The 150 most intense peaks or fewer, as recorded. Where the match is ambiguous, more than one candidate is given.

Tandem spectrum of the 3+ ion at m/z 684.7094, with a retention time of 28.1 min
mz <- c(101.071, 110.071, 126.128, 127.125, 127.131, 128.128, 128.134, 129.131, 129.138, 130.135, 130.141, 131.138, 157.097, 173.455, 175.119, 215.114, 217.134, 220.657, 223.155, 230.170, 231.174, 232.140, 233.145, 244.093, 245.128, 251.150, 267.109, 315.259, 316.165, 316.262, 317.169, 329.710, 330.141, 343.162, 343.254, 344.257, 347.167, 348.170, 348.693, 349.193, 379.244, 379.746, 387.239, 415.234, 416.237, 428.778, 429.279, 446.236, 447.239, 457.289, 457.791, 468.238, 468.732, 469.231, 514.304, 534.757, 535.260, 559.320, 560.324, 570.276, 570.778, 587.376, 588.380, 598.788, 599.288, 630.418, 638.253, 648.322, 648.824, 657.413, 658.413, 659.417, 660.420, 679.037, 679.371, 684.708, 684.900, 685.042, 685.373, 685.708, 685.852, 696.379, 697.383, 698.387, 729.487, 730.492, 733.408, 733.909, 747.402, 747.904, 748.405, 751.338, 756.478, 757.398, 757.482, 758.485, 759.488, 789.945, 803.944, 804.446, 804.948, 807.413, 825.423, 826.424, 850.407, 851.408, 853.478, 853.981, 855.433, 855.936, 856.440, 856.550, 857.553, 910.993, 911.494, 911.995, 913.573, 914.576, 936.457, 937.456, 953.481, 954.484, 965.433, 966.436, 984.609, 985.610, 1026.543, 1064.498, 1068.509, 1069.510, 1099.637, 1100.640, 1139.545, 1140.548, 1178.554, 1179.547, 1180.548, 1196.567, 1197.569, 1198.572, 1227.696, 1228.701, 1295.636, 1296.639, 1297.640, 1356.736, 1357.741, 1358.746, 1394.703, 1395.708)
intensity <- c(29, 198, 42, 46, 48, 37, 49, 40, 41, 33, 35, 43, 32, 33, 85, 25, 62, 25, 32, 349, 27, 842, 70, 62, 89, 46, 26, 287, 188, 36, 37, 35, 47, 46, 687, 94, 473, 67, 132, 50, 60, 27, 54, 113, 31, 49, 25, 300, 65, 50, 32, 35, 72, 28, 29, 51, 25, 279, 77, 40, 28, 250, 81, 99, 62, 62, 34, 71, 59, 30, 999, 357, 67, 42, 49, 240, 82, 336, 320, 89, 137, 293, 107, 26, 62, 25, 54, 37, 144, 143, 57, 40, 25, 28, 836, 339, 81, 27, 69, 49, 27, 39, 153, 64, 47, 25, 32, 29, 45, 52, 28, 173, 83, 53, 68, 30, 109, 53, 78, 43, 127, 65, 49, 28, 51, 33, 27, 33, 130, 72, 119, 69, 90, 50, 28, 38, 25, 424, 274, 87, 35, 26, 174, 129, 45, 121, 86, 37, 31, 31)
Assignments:
- y1 +R, 175.119
- y2 +G, 232.140
- b1 +(+229.16)-I, 343.254
- b3 +PF, 587.376
- b4 +A, 658.413
- b5 +V, 757.482
- b6 +V, 856.550
- b7 +G, 913.573
- b8 +A, 984.609
- b9 +D, 1099.637
- b10 +Q, 1227.696
- b11 +E, 1356.736
- b12++ +H, 747.402
- b13++ +L, 803.944
- b14++ +V, 853.478
- y2-NH3, 215.114
- y7-NH3, 807.413
- y8-NH3++, 468.238
- y11-NH3, 1178.554
- a1, 315.259
- a4, 630.418
- a5, 729.487
- int. VG, 157.097
- int. PF-CO, 217.134
- int. HL-CO, 223.155
- int. DQ, 244.093
- int. PF, 245.128
- int. HL, 251.150
- int. EH, 267.109
- int. PFA, 316.165
- int. VGAD, 343.162
- int. PFAV, 415.234
- int. PFAVV, 514.304
- Q immonium, 101.071
- H immonium, 110.071
- tag ion, 230.170
- tag reporter, 126.128
- tag reporter, 127.125
- tag reporter, 127.131
- tag reporter, 128.128
- tag reporter, 128.134
- tag reporter, 129.131
- tag reporter, 129.138
- tag reporter, 130.135
- tag reporter, 130.141
- tag reporter, 131.138
- tag ion M+1, 231.174
- y2 M+1, 233.145
- a1 M+1, 316.262
- int. PFA M+1, 317.169
- b1 M+1, 344.257
- int. PFAV M+1, 416.237
- b3 M+1, 588.380
- b4 M+1, 659.417
- b4 M+2, 660.420
- a5 M+1, 730.492
- b12++ M+1, 747.904
- b12++ M+2, 748.405
- b5 M+1, 758.485
- b5 M+2, 759.488
- b13++ M+1, 804.446
- b13++ M+2, 804.948
- b14++ M+1, 853.981
- b6 M+1, 857.553
- b7 M+1, 914.576
- b8 M+1, 985.610
- b9 M+1, 1100.640
- y11-NH3 M+1, 1179.547
- y11-NH3 M+2, 1180.548
- b10 M+1, 1228.701
- b11 M+1, 1357.741
- b11 M+2, 1358.746
Assignment: (+229.16)-IPFAVVGADQEHLVNGR via the M+1 peak (confidence 0.90)
Elemental formula: C89[13C]4H148N25[15N]O26 | Intensity explained: 56% | Residues whose order the peaks leave open: P2-F3

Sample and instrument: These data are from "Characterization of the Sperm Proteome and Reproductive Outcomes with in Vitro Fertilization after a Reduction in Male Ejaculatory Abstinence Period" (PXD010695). The origin of the sample is Homo sapiens. Recorded for this sample: material: sperm from semen; clinical group: normal. enzyme=trypsin. The instrument in this experiment was Orbitrap Fusion; ions were fragmented by HCD.